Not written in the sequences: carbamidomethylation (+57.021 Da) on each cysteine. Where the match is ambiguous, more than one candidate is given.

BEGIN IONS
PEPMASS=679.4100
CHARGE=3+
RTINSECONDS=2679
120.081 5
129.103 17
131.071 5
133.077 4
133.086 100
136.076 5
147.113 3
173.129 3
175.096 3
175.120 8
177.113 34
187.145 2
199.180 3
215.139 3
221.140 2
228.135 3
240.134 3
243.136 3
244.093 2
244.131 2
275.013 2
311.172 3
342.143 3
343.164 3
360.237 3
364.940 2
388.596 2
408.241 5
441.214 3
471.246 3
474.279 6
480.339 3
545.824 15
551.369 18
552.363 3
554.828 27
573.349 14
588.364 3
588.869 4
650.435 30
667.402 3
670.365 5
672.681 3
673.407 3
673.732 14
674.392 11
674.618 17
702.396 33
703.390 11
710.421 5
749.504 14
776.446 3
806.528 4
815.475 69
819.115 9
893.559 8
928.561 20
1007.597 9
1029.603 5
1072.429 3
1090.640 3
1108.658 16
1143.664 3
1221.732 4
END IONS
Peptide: RLPLAVVGSNTIIEVNGKR
Conf.: confident, 99%
Close rivals: n/a
PTMs: none
Molecular formula: C89H158N28O26
Monoisotopic mass: 2035.1902 Da
Mass error: +8.8 ppm
Share of listed intensity explained: 54%
Bond coverage: 13 of 18
Organism: Homo sapiens
Precursor neutral mass: 2035.208 Da
Residues the ladder does not order: R1-A5, G17-K18
Fragment ions:
* 815.475 = y7
* 702.396 = y6
* 650.435 = b6
* 554.828 = b11++
* 928.561 = y8
* 551.369 = b5
* 1108.658 = b11
* 545.824 = b11-H2O++
* 673.732 = p-NH3+++
* 573.349 = y5
* 749.504 = b7
* 1007.597 = b10
* 893.559 = b9
* 175.120 = y1
* 474.279 = y4
* 408.241 = y7++
* 1029.603 = y9
* 1221.732 = b12
* 806.528 = b8
* 360.237 = y3
* 215.139 = internal TI
* 343.164 = internal EVN
* 673.407 = p-H2O+++
* 1090.640 = b11-H2O
* 243.136 = internal IE
* 187.145 = internal TI-CO
* 244.131 = internal VGS

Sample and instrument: organism=Homo sapiens. Peptides were fragmented with HCD.